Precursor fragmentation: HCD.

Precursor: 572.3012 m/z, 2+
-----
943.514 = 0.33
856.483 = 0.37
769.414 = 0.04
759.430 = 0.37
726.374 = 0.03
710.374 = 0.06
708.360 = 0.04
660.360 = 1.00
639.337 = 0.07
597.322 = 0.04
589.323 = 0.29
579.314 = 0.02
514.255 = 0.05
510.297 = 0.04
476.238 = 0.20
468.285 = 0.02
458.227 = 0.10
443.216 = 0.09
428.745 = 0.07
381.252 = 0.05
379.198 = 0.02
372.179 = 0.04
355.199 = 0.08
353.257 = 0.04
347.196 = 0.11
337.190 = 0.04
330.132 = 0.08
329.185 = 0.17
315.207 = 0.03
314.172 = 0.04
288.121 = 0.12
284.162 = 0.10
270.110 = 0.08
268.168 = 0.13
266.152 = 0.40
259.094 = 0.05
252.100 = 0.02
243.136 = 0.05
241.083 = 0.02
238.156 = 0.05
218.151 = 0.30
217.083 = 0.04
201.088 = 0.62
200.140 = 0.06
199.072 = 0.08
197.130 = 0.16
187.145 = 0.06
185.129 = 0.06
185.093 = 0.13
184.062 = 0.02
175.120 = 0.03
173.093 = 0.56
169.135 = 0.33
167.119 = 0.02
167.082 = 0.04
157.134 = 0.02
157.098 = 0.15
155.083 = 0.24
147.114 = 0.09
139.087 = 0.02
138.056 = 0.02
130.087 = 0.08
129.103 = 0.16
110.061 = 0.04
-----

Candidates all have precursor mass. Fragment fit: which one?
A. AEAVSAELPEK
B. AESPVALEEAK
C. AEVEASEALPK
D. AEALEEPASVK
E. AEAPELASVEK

Answer: B

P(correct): 0.99
Peak assignments:
129.103  y1-H2O
130.087  y1-NH3
147.114  y1
157.098  int. SP-CO
157.134  int. AL-CO
167.082  int. SP-H2O
169.135  int. PV-CO
173.093  a2
185.093  int. SP
185.129  int. AL
197.130  int. PV
199.072  int. ES-H2O
200.140  y2-H2O
201.088  b2
217.083  int. ES
218.151  y2
241.083  int. EE-H2O
243.136  int. LE
259.094  int. EE
266.152  int. SPV-H2O
268.168  int. PVA
270.110  b3-H2O
284.162  int. SPV
288.121  b3
314.172  int. ALE
329.185  y3-H2O
330.132  int. EEA
347.196  y3
355.199  int. SPVA
372.179  int. LEE
381.252  int. PVAL
428.745  y8^2
443.216  int. ALEE
458.227  y4-H2O
476.238  y4
510.297  int. PVALE
589.323  y5
639.337  int. PVALEE
660.360  y6
759.430  y7
856.483  y8
943.514  y9